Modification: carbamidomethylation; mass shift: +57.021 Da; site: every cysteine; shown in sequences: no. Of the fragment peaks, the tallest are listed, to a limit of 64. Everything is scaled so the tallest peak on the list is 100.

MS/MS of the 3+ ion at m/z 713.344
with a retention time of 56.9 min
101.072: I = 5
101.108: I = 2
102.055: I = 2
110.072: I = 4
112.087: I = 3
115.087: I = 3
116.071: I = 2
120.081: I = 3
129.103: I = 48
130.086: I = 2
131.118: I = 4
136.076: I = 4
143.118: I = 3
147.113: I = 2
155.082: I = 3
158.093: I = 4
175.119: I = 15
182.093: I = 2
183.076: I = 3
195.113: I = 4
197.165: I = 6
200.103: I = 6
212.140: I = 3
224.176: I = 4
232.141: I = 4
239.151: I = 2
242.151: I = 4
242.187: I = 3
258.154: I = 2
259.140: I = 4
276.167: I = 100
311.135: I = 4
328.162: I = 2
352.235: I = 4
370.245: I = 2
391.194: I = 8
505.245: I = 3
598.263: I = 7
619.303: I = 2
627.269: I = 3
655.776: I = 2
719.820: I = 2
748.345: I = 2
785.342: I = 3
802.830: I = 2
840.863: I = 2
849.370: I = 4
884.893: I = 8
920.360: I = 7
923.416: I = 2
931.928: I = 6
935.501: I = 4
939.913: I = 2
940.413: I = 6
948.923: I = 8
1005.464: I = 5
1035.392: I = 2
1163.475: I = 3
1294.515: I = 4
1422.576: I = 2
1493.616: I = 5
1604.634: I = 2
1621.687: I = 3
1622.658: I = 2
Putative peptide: KLQAQMKDCMRELDDTR 99%
Molecular formula: C85H148N28O30S3 | Calculated mass: 2137.0078 Da | Share of listed intensity explained: 62% | Measured neutral mass: 2137.010 Da
Explained peaks: immonium Q at 101.072, a1 at 101.108, immonium E at 102.055, immonium R-NH3 at 112.087, y1-NH3 at 158.093, y1 at 175.119, int. QA at 200.103, b4-H2O²⁺ at 212.140, b2-H2O at 224.176, int. LQ at 242.151, b2 at 242.187, y2-H2O at 258.154, y2-NH3 at 259.140, y2 at 276.167, int. QAQ at 328.162, b3-H2O at 352.235, b3 at 370.245, y3 at 391.194, y9²⁺ at 598.263, y5 at 619.303, y10²⁺ at 655.776, y11²⁺ at 719.820, y6 at 748.345, y12²⁺ at 785.342, y13-NH3²⁺ at 840.863, y13²⁺ at 849.370, y14²⁺ at 884.893, b15-NH3²⁺ at 923.416, b15²⁺ at 931.928, y15-H2O²⁺ at 939.913, y15-NH3²⁺ at 940.413, y15²⁺ at 948.923, y16²⁺ at 1005.464

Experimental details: Taxonomy: Homo sapiens. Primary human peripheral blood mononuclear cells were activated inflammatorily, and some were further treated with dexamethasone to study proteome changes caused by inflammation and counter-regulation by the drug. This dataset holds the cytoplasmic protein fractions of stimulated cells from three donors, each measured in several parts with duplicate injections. Experimental condition: material: peripheral blood mononuclear cells; treatment: inflammatory stimulation; extract: cytoplasmic protein fraction; method: Q Exactive, shotgun LC-MS/MS. Protein digestion was performed with trypsin. Fragmentation used: HCD.